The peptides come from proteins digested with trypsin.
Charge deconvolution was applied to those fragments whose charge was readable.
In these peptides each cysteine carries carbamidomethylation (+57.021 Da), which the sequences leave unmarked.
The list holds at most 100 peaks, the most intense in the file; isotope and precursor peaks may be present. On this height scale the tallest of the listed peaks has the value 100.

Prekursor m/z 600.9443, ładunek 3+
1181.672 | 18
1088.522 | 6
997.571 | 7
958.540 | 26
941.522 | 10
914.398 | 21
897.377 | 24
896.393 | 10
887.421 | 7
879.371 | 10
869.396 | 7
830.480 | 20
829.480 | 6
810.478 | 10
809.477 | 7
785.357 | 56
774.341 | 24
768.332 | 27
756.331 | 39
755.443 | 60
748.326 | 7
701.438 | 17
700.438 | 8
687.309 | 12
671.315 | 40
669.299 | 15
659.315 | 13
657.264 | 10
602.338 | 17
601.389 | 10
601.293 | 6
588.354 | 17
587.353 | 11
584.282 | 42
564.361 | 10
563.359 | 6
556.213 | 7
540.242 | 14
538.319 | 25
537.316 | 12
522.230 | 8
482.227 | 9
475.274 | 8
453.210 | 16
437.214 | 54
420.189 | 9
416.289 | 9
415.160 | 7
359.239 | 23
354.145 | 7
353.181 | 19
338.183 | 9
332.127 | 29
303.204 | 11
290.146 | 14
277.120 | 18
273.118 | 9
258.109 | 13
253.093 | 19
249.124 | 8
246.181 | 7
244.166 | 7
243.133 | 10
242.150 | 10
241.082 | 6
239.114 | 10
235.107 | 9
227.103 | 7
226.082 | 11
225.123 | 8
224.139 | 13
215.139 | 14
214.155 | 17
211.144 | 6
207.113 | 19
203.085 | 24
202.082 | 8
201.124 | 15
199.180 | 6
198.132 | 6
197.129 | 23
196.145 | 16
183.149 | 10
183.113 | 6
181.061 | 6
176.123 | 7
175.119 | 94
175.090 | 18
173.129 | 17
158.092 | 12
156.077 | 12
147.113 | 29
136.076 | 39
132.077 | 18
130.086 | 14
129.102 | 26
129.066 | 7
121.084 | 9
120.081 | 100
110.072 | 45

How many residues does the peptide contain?
15 residues long.

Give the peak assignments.
175.12 (y1); 290.15 (y2); 437.21 (y3); 584.28 (y4); 671.32 (y5); 785.36 (y6); 914.40 (y7); 201.12 (b2); 338.18 (b3); 453.21 (b4); 540.24 (b5); 687.31 (b6); 774.34 (b7); 887.42 (b8); 158.09 (y1-NH3); 273.12 (y2-NH3); 420.19 (y3-NH3); 768.33 (y6-NH3); 896.39 (y7-H2O); 897.38 (y7-NH3); 183.11 (b2-H2O); 522.23 (b5-H2O); 669.30 (b6-H2O); 173.13 (a2); 659.32 (a6); 202.08 (internal-NS); 207.11 (internal-SF-CO); 215.14 (internal-LE-CO); 225.12 (internal-LE-H2O); 235.11 (internal-SF); 239.11 (internal-TH); 243.13 (internal-LE); 253.09 (internal-HD); 110.07 (imm H); 120.08 (imm F); 121.08 (imm F isotope); 176.12 (y1 isotope)

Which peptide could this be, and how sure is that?
VTHDSFSLENSFFDR, 99%

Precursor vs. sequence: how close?
A theoretical m/z of 600.9444 puts the error at -0.2 ppm.